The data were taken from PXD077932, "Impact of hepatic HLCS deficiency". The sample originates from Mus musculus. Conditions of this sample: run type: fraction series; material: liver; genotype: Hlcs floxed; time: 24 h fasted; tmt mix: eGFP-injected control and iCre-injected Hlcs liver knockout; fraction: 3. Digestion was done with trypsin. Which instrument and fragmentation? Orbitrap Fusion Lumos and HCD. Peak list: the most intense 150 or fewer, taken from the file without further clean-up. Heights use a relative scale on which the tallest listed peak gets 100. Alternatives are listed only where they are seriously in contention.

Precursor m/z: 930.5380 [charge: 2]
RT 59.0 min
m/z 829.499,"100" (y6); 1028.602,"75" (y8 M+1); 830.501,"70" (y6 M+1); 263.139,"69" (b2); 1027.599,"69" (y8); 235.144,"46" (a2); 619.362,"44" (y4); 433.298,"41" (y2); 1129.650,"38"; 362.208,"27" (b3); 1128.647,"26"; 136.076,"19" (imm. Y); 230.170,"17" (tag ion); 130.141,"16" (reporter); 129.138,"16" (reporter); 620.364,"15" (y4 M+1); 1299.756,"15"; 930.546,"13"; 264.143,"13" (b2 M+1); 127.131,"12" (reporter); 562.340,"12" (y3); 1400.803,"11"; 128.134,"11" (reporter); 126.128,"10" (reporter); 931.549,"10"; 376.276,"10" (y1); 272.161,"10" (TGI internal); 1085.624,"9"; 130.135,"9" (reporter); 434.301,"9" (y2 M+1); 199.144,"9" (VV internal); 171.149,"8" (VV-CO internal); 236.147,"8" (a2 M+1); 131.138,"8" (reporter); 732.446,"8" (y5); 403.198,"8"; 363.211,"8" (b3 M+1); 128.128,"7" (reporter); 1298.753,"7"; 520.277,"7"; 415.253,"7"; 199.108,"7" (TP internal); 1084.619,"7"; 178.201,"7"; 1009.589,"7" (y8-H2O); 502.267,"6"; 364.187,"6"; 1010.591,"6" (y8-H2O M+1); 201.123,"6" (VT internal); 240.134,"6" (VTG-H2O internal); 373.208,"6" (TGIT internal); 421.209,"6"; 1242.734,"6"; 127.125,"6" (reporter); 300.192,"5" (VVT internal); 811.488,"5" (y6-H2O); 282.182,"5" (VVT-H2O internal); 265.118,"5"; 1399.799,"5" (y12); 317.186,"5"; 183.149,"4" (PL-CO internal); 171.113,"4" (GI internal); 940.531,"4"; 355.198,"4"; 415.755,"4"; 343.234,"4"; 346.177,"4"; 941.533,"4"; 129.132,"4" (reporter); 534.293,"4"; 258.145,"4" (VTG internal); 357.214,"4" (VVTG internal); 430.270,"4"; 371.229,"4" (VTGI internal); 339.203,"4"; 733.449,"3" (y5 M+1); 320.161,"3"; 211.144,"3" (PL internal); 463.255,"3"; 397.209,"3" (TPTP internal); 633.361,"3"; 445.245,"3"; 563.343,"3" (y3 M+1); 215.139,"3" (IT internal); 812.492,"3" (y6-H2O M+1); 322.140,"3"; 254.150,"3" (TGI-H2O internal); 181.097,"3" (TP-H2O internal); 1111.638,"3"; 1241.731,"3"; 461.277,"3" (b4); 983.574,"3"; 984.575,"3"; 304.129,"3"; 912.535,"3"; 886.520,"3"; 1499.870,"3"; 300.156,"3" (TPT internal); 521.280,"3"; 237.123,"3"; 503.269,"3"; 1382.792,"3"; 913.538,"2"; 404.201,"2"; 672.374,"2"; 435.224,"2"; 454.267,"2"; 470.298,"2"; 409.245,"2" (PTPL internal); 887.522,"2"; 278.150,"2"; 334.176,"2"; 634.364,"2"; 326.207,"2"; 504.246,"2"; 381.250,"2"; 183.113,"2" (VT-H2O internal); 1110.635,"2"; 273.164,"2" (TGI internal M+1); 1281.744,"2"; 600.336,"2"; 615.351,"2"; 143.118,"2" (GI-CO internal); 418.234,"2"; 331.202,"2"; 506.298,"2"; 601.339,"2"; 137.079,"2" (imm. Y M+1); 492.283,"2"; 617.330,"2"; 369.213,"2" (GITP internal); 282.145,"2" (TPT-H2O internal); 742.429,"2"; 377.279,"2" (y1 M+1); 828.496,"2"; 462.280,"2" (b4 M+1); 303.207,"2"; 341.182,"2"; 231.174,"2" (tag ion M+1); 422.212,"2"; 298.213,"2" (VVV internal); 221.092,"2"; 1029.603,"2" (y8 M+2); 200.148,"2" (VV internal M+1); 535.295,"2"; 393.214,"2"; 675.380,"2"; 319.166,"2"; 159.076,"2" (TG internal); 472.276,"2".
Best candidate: YVVVTGITPTPLGEGK[TMT6plex], very strong
PTMs: a TMT 6/10/11-plex tag on K16; Calculated mass: 1859.0607 Da; Intensity explained: 73%; Precursor neutral mass: 1859.061 Da; Residues whose order the peaks leave open: Y1-V2, T5-T8, P9-T10